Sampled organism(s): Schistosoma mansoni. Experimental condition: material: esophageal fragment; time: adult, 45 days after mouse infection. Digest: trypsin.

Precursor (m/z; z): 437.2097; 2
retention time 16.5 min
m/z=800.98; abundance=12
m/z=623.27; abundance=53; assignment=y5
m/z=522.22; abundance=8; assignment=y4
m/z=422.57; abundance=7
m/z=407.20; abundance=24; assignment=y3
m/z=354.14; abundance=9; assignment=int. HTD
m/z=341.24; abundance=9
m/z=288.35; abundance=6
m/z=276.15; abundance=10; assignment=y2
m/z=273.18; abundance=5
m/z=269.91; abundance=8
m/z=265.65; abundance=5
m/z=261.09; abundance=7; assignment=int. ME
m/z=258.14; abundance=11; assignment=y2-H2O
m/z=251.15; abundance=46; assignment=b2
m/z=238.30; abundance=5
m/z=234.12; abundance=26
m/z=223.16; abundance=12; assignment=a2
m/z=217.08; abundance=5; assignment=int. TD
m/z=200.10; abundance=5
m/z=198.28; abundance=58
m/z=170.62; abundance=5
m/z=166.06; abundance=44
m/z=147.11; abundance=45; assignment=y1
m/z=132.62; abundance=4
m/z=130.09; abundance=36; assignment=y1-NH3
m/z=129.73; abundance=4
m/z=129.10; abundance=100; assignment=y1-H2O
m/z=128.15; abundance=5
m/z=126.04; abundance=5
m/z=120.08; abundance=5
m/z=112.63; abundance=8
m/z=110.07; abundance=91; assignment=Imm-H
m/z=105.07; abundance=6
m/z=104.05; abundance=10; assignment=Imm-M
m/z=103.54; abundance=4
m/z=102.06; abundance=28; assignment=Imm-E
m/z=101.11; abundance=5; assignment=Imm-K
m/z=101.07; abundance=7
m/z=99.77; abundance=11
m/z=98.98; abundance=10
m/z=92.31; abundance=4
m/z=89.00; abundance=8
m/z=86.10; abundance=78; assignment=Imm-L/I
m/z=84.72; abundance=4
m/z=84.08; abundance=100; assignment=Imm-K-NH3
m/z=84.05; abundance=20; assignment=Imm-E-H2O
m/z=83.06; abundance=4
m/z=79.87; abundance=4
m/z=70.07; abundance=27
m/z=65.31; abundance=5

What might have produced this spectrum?
IHTDMEK (99%)

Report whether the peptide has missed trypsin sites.
No missed cleavages.